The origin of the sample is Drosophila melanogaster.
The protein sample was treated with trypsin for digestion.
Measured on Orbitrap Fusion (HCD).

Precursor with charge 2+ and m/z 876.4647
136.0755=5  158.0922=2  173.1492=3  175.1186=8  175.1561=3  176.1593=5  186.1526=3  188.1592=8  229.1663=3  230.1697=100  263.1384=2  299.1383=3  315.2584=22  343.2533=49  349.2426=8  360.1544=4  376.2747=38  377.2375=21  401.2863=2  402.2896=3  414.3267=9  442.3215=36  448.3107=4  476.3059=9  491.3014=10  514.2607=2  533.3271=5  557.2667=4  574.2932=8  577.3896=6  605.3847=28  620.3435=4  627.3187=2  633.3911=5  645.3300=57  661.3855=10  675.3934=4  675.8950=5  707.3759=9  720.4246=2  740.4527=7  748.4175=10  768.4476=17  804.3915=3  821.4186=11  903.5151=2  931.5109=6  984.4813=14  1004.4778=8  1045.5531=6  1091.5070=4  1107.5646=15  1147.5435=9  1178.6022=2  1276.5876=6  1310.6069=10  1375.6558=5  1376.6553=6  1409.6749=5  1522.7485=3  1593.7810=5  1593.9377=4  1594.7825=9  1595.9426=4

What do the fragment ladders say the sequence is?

Precursor: m/z 876.4647; charge: 2+; neutral mass: 1750.915 Da.

Reading the y ions from the C-terminus, with water plus a proton (19.018) as the start:
y1 376.2747: +357.2569 = K(+229.16)
y2 491.3014: +115.0267 = D
y3 620.3435: +129.0421 = E
y4 707.3759: +87.0324 = S
y5 821.4186: +114.0427 = N
y6 984.4813: +163.0627 = Y
y7 1147.5435: +163.0622 = Y
y8 1310.6069: +163.0634 = Y
y9 1409.6749: +99.0680 = V
From the last y ion to the intact peptide (MH+): 342.25 = L/I with the terminal +229.16

Starting from a proton (1.007), the b series reads from the N-terminus:
b1 343.2533: +342.2460 = L/I with the terminal +229.16
b2 442.3215: +99.0682 = V
b3 605.3847: +163.0632 = Y
b4 768.4476: +163.0629 = Y
b5 931.5109: +163.0633 = Y
b6 1045.5531: +114.0422 = N
b ion 1376.6553: +331.1022 = residues left unassigned
Subtract the last b ion from the whole peptide (MH+, less water): 357.26 = K(+229.16)

Spectrum assigned to [+229.1629]-LVYYYNSEDK[+229.1629] (calc. 1750.918 Da). Caveat: nothing in these steps tells L from I.

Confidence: 99%
Labelled peaks: {"imm(Y)": 136.0755, "whole tag": 230.1697, "int VY": 263.1384, "a1": 315.2584, "b1": 343.2533, "y1": 376.2747, "a2": 414.3267, "b2": 442.3215, "y2": 491.3014, "a3": 577.3896, "b3": 605.3847, "y3": 620.3435, "y4": 707.3759, "a4": 740.4527, "b4": 768.4476, "y5-NH3": 804.3915, "y5": 821.4186, "a5": 903.5151, "b5": 931.5109, "y6": 984.4813, "b6": 1045.5531, "y7": 1147.5435, "y8": 1310.6069, "b9": 1376.6553, "y9": 1409.6749}